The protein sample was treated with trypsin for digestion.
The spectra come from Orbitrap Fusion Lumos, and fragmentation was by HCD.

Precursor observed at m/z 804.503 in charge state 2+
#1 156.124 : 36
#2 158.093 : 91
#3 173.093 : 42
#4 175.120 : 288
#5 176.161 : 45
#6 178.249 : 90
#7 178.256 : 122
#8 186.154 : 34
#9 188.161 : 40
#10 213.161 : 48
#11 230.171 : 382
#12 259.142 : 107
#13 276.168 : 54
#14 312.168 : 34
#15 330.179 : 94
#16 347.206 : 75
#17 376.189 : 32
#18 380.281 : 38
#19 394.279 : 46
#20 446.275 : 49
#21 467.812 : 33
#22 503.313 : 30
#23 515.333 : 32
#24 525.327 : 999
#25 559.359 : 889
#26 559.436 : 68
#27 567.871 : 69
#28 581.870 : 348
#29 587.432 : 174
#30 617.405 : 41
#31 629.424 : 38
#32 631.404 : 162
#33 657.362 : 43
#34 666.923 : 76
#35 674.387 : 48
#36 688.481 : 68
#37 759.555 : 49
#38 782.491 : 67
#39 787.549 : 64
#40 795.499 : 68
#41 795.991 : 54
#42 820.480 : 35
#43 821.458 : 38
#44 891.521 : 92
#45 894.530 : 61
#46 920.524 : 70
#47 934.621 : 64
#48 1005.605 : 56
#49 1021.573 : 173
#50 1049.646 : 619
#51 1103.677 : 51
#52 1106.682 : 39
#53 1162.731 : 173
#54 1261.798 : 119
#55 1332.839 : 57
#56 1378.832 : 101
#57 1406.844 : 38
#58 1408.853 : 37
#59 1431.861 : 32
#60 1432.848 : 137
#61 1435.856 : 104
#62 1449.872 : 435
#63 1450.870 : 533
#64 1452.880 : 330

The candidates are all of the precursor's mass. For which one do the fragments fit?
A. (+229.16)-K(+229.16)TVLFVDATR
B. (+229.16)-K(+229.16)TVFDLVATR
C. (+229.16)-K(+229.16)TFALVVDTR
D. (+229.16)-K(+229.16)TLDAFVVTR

The answer is (+229.16)-K(+229.16)TVFDLVATR, option B.

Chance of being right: 99%
What each peak is:
m/z 525.327: b5²⁺
m/z 559.359: y5
m/z 1049.646: b5
m/z 230.171: cleaved tag
m/z 581.870: b6²⁺
m/z 175.120: y1
m/z 587.432: b1
m/z 1162.731: b6
m/z 1021.573: y9
m/z 631.404: b7²⁺
m/z 1261.798: b7
m/z 259.142: y2-NH3
m/z 330.179: y3-NH3
m/z 158.093: y1-NH3
m/z 666.923: b8²⁺
m/z 347.206: y3
m/z 920.524: y8
m/z 559.436: a1
m/z 688.481: b2
m/z 795.499: precursor-H2O²⁺
m/z 934.621: b4
m/z 787.549: b3
m/z 1332.839: b8
m/z 276.168: y2
m/z 795.991: precursor-NH3²⁺
m/z 446.275: y4
m/z 759.555: a3
m/z 213.161: internal LV
m/z 674.387: y6
m/z 657.362: y6-NH3
m/z 173.093: internal AT
m/z 821.458: y7
m/z 376.189: internal FDL